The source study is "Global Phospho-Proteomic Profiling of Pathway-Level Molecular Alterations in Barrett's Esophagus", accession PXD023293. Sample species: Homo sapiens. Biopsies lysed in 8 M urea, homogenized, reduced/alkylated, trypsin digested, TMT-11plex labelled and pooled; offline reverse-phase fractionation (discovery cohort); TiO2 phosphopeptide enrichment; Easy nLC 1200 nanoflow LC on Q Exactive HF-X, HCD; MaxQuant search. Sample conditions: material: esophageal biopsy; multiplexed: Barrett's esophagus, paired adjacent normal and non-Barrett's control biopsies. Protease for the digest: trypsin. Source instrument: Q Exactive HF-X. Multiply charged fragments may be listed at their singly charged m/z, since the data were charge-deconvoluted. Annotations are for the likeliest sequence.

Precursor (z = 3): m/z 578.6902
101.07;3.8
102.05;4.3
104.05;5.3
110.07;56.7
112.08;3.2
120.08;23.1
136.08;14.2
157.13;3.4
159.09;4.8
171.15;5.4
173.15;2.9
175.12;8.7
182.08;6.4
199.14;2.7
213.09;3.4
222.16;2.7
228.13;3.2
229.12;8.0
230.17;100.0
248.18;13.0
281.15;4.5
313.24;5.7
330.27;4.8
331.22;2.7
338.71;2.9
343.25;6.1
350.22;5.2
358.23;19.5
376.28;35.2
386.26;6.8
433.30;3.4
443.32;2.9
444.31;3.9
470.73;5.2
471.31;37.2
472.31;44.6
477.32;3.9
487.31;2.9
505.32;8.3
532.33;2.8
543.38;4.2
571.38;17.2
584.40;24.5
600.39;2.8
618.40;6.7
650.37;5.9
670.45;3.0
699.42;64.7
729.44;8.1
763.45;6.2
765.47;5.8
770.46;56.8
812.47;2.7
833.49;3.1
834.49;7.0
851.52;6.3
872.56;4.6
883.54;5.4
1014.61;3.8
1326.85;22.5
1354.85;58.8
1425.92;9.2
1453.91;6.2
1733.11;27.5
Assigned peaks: {"y1 +Y": 182.08, "y2 +V": 281.15, "y5 +NK(tmt)V": 851.52, "b1 +(tmt)-Q": 358.23, "b2 +I": 471.31, "b3 +I": 584.40, "b4 +D": 699.42, "b5 +A": 770.46, "b6 +I": 883.54, "b8 +NK(tmt)": 1354.85, "b9 +V": 1453.91, "y5-NH3": 834.49, "a2": 443.32, "a8": 1326.85, "a9": 1425.92, "internal NK(tmt)V": 571.38, "internal NK(tmt)VV": 670.45, "imm(Q)": 101.07, "imm(Y)": 136.08, "tag ion": 230.17}
Match: (tmt)-QIIDAINK(tmt)VVY
Conf.: 99%
Other possibilities: n/a
Formula: C75[13C]8H138N16[15N]2O21 | Error: -0.3 ppm | Intensity explained: 56% | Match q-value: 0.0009 | Protein match: Collagen alpha-3(VI) chain (COL6A3, P12111) | Species: Homo sapiens | Precursor neutral mass: 1733.049 Da